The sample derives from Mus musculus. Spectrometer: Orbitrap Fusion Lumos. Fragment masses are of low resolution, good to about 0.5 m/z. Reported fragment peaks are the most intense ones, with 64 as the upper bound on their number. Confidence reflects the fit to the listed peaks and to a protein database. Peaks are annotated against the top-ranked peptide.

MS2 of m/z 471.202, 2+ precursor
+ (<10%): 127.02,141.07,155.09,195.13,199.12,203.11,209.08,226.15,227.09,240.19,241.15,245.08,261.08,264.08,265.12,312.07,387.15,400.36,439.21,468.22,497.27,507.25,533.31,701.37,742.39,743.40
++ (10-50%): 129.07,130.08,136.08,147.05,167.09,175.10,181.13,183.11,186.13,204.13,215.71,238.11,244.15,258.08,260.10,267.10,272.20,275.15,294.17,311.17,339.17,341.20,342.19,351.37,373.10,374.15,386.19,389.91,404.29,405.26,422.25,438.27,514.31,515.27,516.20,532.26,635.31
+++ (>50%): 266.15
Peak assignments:
129.07  y1-H2O
147.05  y1
186.13  y2-H2O
199.12  b2-H3PO4
204.13  y2
275.15  y3
386.19  y4-H2O
404.29  y4
405.26  y4 isotope
422.25  p-H3PO4(2+)
515.27  y5-NH3
516.20  y5-NH3 isotope
532.26  y5
Proposed sequence: ES(ph)LQEAGK - 99%
Mods: phosphorylation on S2
Calculated monoisotopic mass: 940.3903 Da
Matched intensity: 31%
Backbone bonds with an ion: 5 of 7
From protein: Monocarboxylate transporter 1 (Slc16a1, P53986)
Residues: 212-219
Neutral mass: 940.389 Da
Residues whose order the peaks leave open: E1-L3